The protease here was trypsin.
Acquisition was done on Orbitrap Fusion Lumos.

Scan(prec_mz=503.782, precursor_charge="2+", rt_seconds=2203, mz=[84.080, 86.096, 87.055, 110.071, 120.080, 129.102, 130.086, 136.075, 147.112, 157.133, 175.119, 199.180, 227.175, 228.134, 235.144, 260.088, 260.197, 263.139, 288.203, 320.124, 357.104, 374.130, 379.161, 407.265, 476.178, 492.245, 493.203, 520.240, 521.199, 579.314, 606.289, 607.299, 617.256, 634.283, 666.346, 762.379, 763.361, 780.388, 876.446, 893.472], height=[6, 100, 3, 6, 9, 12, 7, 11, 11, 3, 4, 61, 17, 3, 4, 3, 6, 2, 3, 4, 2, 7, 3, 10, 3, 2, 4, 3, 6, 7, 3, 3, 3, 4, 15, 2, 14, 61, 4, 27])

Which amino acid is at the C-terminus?
It is lysine (K).

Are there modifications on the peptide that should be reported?
No, none.

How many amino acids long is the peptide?
The peptide has 9 residues.

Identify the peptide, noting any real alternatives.
ILNSGDFLK
Chance of being right: 99%

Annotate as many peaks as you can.
86.096 L/I immonium, 199.180 a2, 780.388 y7, 893.472 y8, 227.175 b2, 666.346 y6, 763.361 y7-NH3, 129.102 y1-H2O, 147.112 y1, 407.265 y3, 120.080 F immonium, 374.130 internal NSGD, 579.314 y5, 130.086 y1-NH3, 260.197 y2, 84.080 K-NH3 immonium, 320.124 internal GDF, 876.446 y8-NH3, 228.134 internal LN, 260.088 internal SGD, 87.055 N immonium, 762.379 y7-H2O

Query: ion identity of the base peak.
That peak, m/z 86.096, is L/I immonium: the immonium ion of leucine or isoleucine.

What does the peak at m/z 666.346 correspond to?
That peak, m/z 666.346, is y6: the last 6 residues (SGDFLK), charge 1+.

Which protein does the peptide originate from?
Histidine--tRNA ligase (hisS, A0A0S3UHC6), residues 67 to 75.